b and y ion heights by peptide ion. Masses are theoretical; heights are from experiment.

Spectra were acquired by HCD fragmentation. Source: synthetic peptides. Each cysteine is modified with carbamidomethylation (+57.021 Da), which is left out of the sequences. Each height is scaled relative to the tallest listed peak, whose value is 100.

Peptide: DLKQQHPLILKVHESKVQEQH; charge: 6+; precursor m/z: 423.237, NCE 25
156.077; 72% y1+
229.118; 8% b2+
284.135; 4% y2+
374.516; 20% y9+++
375.698; 12% b6++
407.539; 20% y10+++
413.178; 4% y3+
424.225; 8% b7++
428.220; 24% y7++
450.237; 48% y11+++
480.767; 52% b8++
485.272; 36% b4+
487.932; 100% y12+++
492.741; 20% y8++
517.644; 12% b13+++
525.626; 48% y13+++
537.309; 16% b9++
561.270; 28% y9++
563.321; 24% y14+++
595.672; 20% y15+++
610.805; 28% y10++
613.330; 8% b5+
674.852; 12% y11++
731.394; 8% y12++
750.389; 8% b6+

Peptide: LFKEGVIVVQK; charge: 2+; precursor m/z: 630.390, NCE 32
147.113; 25% y1+
261.160; 16% b2+
275.171; 34% y2+
374.240; 40% y3+
389.255; 6% b3+
394.239; 2% b7++
473.308; 32% y4+
500.314; 91% y9++
518.297; 26% b4+
573.848; 27% y10++
575.319; 5% b5+
586.392; 25% y5+
674.387; 18% b6+
685.461; 6% y6+
742.482; 72% y7+
787.471; 16% b7+
871.525; 100% y8+
886.540; 17% b8+
985.608; 10% b9+
999.620; 54% y9+
1113.667; 3% b10+
1146.688; 6% y10+

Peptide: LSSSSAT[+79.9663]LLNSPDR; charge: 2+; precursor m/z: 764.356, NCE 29
175.119; 25% y1+
201.123; 41% b2+
387.199; 38% y3+
474.231; 55% y4+
588.274; 85% y5+
701.358; 100% y6+
814.442; 44% y7+
995.456; 12% y8+
1066.493; 13% y9+
1153.525; 15% y10+
1240.557; 10% y11+
1327.589; 9% y12+

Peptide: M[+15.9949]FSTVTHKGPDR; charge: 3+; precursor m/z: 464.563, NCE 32
175.119; 32% y1+
286.661; 9% y5++
290.146; 2% y2+
295.111; 10% b2+
355.191; 22% y6++
382.143; 2% b3+
387.199; 14% y3+
405.714; 24% y7++
444.220; 100% y4+
455.249; 16% y8++
505.773; 23% y9++
549.289; 65% y10++
572.315; 51% y5+
622.823; 18% y11++
683.307; 1% b6+
709.374; 19% y6+
810.422; 21% y7+
909.490; 4% y8+
1010.538; 2% y9+

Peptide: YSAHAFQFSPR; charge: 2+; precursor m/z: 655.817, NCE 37
175.119; 7% y1+
251.103; 5% b2+
272.172; 11% y2+
359.204; 8% y3+
459.199; 11% b4+
495.251; 29% y8++
506.272; 12% y4+
530.236; 8% b5+
530.770; 4% y9++
574.286; 5% y10++
634.331; 21% y5+
677.304; 3% b6+
781.399; 70% y6+
805.363; 2% b7+
852.436; 100% y7+
989.495; 21% y8+
1060.532; 9% y9+
1147.564; 4% y10+

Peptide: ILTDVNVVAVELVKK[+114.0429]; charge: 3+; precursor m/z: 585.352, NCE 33
227.175; 43% b2+
261.156; 26% y1+
389.251; 86% y2+
415.261; 4% y6++
443.250; 8% b4+
450.779; 1% y7++
488.319; 52% y3+
500.313; 2% y8++
542.318; 8% b5+
601.403; 55% y4+
656.361; 41% b6+
730.446; 79% y5+
755.430; 45% b7+
764.441; 3% y13++
820.983; 3% y14++
829.514; 52% y6+
854.498; 8% b8+
900.551; 100% y7+
925.535; 10% b9+
999.620; 51% y8+
1024.604; 1% b10+
1098.688; 9% y9+
1153.646; 2% b11+
1212.731; 9% y10+

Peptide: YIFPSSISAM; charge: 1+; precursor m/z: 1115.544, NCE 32
150.058; 9% y1+
221.095; 6% y2+
277.155; 100% b2+
308.127; 10% y3+
421.212; 4% y4+
424.223; 23% b3+
508.244; 3% y5+
521.276; 7% b4+
595.276; 2% y6+
608.308; 3% b5+
692.328; 71% y7+
695.340; 12% b6+
808.424; 4% b7+
839.397; 25% y8+